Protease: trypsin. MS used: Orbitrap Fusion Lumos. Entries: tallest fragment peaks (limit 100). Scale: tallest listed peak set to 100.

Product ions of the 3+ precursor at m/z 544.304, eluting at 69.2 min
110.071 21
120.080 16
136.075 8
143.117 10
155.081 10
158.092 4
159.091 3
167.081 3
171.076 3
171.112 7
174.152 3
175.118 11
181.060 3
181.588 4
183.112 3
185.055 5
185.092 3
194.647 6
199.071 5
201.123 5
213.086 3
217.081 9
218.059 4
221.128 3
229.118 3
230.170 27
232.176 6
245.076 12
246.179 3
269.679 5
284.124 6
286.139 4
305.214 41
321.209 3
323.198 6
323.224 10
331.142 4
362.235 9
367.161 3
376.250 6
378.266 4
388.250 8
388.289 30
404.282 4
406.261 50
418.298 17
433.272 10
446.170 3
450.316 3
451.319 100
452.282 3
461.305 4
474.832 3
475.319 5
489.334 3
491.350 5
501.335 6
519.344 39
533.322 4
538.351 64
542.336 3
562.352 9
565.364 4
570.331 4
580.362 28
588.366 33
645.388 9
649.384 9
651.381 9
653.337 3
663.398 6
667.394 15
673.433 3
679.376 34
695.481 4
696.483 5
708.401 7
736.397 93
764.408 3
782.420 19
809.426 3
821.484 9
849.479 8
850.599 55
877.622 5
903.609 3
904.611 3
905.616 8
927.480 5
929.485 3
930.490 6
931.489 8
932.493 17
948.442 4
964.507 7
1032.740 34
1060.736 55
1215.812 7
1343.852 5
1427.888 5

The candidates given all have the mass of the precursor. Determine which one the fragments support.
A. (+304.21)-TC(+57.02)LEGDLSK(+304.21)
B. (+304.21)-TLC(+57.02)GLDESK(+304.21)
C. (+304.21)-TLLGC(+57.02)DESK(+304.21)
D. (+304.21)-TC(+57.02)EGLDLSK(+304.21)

B, peptide (+304.21)-TLC(+57.02)GLDESK(+304.21). Totals of matched b and y ions: 5 for A, 11 for B, 9 for C and 4 for D.

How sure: very high
Labelled peaks:
451.319  y1
538.351  y2
269.679  y2²⁺
667.394  y3
782.420  y4
406.261  b1
519.344  b2
679.376  b3
736.397  b4
849.479  b5
964.507  b6
649.384  y3-H2O
764.408  y4-H2O
501.335  b2-H2O
378.266  a1
491.350  a2
651.381  a3
708.401  a4
821.484  a5
286.139  int. GLD
331.142  int. LC(+57.02)G
446.170  int. C(+57.02)GLD
305.214  tag ion